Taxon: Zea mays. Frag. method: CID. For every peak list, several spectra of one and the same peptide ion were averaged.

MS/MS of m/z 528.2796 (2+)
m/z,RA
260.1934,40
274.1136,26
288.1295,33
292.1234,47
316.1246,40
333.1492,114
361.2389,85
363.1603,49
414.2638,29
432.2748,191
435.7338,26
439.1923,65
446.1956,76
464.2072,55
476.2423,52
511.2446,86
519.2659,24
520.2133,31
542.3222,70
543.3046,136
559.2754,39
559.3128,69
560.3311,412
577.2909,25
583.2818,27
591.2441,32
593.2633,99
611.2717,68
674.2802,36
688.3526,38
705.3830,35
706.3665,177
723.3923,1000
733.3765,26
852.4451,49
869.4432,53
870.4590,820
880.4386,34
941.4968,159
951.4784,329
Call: NAFYQATIK
Reliability: high
Calculated mass: 1054.5447 Da
Matched intensity: 75%
Stretches of unproven order: I8-K9
Ions assigned:
260.1934: y2
361.2389: y3
432.2748: y4
560.3311: y5
723.3923: y6
870.4590: y7
435.7338: y7++
941.4968: y8
333.1492: b3
414.2638: y4-H2O
542.3222: y5-H2O
543.3046: y5-NH3
705.3830: y6-H2O
706.3665: y6-NH3
852.4451: y7-H2O
316.1246: b3-NH3
519.2659: p-H2O++
292.1234: internal YQ
363.1603: internal YQA
439.1923: internal FYQ
464.2072: internal YQAT